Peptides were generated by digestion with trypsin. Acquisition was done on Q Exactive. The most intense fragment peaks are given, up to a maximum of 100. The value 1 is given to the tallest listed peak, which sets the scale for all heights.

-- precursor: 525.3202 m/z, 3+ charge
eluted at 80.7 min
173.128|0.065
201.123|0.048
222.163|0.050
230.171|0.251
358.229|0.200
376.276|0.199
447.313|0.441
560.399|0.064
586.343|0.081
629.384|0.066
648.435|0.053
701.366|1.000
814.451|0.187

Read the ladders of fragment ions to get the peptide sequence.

The neutral mass is 1572.939 Da for the 3+ precursor at m/z 525.3202.

y series, C-terminal residue first, counted from water plus a proton (19.018):
y1 376.276: +357.258 = K(+229.16)
y2 447.313: +71.037 = A
y3 560.399: +113.086 = L/I
Subtract the last y ion from the whole peptide (MH+): 1013.55 = an unresolved gap

b-ion ladder, read starting at the N-terminus, from a single proton (1.007):
b1 358.229: +357.222 = Q with the terminal +229.16
b3 586.343: +228.114 = a gap, perhaps D + L/I, or E + V
b4 701.366: +115.023 = D
b5 814.451: +113.085 = L/I

Across the two ladders, b 814.451 to the complement of y 560.399: 200.10 = a gap, perhaps L/I + S, or T + V

The steps fix (+229.16)-Q[228.114 Da]DL[200.10 Da]LAK(+229.16), where a mass stands for residues that they leave open. Each L may be isoleucine.

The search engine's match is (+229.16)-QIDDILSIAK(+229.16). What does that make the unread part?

Gap 228.114 -> ID (228.111)
Gap 200.10 -> LS (200.116)
Calculated mass 1572.949 Da; observed 1572.939 Da.

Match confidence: secure
Marked peaks: {"701.37": "b4", "447.31": "y2", "230.17": "tag ion", "358.23": "b1", "376.28": "y1", "814.45": "b5", "586.34": "b3", "173.13": "int. LS-CO", "560.40": "y3", "201.12": "int. LS"}